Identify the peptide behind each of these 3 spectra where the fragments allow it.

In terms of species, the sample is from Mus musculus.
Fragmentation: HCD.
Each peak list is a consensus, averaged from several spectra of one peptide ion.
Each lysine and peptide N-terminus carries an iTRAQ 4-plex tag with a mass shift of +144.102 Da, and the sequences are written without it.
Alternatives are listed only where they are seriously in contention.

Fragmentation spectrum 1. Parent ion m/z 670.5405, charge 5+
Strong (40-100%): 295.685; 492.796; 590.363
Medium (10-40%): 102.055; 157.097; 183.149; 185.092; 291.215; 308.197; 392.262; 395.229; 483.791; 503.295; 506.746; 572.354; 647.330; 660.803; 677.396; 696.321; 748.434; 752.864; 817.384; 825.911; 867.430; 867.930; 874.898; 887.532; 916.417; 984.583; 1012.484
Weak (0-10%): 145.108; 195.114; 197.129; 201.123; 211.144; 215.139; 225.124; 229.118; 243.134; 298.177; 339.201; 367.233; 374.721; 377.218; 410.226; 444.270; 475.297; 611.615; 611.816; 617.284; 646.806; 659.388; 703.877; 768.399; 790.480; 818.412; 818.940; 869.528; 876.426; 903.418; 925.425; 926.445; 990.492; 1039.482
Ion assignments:
- immonium E, 102.055
- intact tag, 145.108
- int SP-CO, 157.097
- int PL-CO, 183.149
- int SP, 185.092
- int PP, 195.114
- int TV, 201.123
- int PL, 211.144
- int LE-CO, 215.139
- int LE-H2O, 225.124
- int VE, 229.118
- int LE, 243.134
- y1+, 291.215
- y4++, 295.685
- int PLS, 298.177
- int PPL, 308.197
- y5++, 339.201
- b5-H3PO4++, 374.721
- y2+, 392.262
- int SPPL, 395.229
- b2+, 410.226
- y7++, 444.270
- y3-H2O+, 475.297
- y8-H2O++, 483.791
- y8++, 492.796
- b7-H3PO4++, 506.746
- y4-H2O+, 572.354
- y4+, 590.363
- b9-H3PO4++, 611.816
- b14+++, 617.284
- b10-H3PO4++, 647.330
- y5-H2O+, 659.388
- b9++, 660.803
- y5+, 677.396
- b10++, 696.321
- b11-H3PO4++, 703.877
- b5-H3PO4+, 748.434
- b11++, 752.864
- b12-H3PO4++, 768.399
- y6+, 790.480
- b12++, 817.384
- b13-H3PO4++, 825.911
- y7-H2O+, 869.528
- b13++, 874.898
- b14-H3PO4++, 876.426
- y7+, 887.532
- b14-H2O++, 916.417
- b14++, 925.425
- b6-NH3+, 926.445
- y8+, 984.583
- b16-H3PO4++, 990.492
- b7-H3PO4+, 1012.484
- b16++, 1039.482
Peptide call: HQVRT(+79.97)PS(+79.97)PLALEDTVELSSPPLSPTTK
Chance of being right: 99%
Could also be: n/a
Share of listed intensity explained: 89%; From protein: Lymphocyte-specific protein 1 (Lsp1, P19973)

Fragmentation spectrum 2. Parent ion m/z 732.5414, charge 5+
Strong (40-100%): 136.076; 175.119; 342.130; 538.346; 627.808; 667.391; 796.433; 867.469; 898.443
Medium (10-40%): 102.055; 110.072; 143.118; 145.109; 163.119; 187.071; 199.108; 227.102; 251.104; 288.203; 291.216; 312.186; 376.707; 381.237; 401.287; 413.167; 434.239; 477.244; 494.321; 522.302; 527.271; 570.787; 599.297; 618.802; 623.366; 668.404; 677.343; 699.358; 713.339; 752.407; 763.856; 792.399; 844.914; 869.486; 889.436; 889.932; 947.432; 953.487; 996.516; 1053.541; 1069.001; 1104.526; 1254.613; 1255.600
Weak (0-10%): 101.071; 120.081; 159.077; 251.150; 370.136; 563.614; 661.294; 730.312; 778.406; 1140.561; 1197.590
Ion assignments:
- immonium E, 102.055
- immonium H, 110.072
- immonium Y, 136.076
- intact tag, 145.109
- int DA-CO, 159.077
- y1+, 175.119
- int DA, 187.071
- int EP-CO, 199.108
- int EP, 227.102
- int HL, 251.150
- y2+, 288.203
- b4++, 312.186
- int EPD, 342.130
- b5++, 376.707
- b2+, 381.237
- y3+, 401.287
- int PEDA, 413.167
- y7++, 434.239
- b7++, 477.244
- b3+, 494.321
- y9++, 527.271
- y4+, 538.346
- y10++, 570.787
- y11++, 599.297
- y12-H2O++, 618.802
- b4+, 623.366
- y12++, 627.808
- y5+, 667.391
- y5+ isotope, 668.404
- y13++, 677.343
- b5+, 752.407
- b12-H3PO4++, 792.399
- y6+, 796.433
- y7+, 867.469
- b14-H3PO4++, 898.443
- b14++, 947.432
- b7+, 953.487
- y8+, 996.516
- y9+, 1053.541
- b17-H3PO4++, 1069.001
- b18-H3PO4++, 1104.526
- y10+, 1140.561
- y11+, 1197.590
- y12+, 1254.613
- y12+ isotope, 1255.600
Peptide call: VHLEESNLS(+79.97)YREPDPEDAVGGSGEAEEHLIR
Chance of being right: 90%
Could also be: VHLEES(+79.97)NLSYREPDPEDAVGGSGEAEEHLIR 10%
The fragments leave the site open.
Share of listed intensity explained: 83%; From protein: Lymphocyte-specific protein 1 (Lsp1, P19973)

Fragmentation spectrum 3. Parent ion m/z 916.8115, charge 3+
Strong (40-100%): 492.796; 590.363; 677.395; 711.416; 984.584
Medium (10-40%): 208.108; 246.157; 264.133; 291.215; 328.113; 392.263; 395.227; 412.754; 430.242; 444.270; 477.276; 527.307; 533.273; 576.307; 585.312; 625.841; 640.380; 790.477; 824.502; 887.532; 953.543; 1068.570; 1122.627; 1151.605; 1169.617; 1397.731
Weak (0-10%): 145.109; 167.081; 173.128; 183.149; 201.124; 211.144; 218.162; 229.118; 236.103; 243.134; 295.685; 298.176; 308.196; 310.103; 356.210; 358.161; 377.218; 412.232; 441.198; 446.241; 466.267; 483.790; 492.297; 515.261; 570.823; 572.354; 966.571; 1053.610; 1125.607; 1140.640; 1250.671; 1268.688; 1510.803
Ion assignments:
- intact tag, 145.109
- int TV-CO, 173.128
- int PL-CO, 183.149
- int TV, 201.124
- int PL, 211.144
- a1+, 218.162
- int VE, 229.118
- int LE, 243.134
- b1+, 246.157
- y1+, 291.215
- y4++, 295.685
- int SPL, 298.176
- int PPL, 308.196
- int LED, 358.161
- y2+, 392.263
- int PSPL, 395.227
- b3-H2O+, 412.232
- b3+, 430.242
- y7++, 444.270
- int PSPLA, 466.267
- y8-H2O++, 483.790
- y8++, 492.796
- y10-H3PO4++, 570.823
- y4-H2O+, 572.354
- y4+, 590.363
- b5+, 640.380
- y5+, 677.395
- b6+, 711.416
- y6+, 790.477
- b7+, 824.502
- y7+, 887.532
- b8+, 953.543
- y8-H2O+, 966.571
- y8+, 984.584
- y9-H3PO4+, 1053.610
- b9+, 1068.570
- y10-H3PO4+, 1140.640
- b10+, 1169.617
- b11-H2O+, 1250.671
- b11+, 1268.688
- b12+, 1397.731
- b13+, 1510.803
Peptide call: TPSPLALEDTVELSS(+79.97)PPLSPTTK
Chance of being right: 50%
Could also be: TPSPLALEDTVELS(+79.97)SPPLSPTTK 45%
The fragments leave the site open.
From protein: Lymphocyte-specific protein 1 (Lsp1, P19973)